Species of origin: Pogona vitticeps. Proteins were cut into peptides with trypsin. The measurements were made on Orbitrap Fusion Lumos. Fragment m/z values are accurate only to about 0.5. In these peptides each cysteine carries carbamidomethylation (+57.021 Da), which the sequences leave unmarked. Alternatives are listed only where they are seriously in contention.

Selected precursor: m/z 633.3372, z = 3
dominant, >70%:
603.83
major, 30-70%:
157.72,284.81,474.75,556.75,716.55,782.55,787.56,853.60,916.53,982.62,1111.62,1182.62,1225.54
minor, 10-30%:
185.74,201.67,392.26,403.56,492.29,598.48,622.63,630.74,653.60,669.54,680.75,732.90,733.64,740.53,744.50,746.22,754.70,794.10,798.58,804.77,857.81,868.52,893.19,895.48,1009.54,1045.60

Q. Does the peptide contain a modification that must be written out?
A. No, nothing to report.

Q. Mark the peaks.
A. 556.75 (b10^2+); 653.60 (b6); 716.55 (y7); 782.55 (b7); 787.56 (y8); 853.60 (b8); 857.81 (y16^2+); 893.19 (y17^2+); 916.53 (y9); 982.62 (b9); 1045.60 (y10); 1111.62 (b10); 1182.62 (b11)

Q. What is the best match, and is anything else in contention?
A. {"LAARLQEAEEAIEAANAK": "high"}

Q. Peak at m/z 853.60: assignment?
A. Peak m/z 853.60 -> b8: the first 8 residues (LAARLQEA), charge 1+.

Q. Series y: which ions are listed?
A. y7, y8, y9, y10, y16 and y17.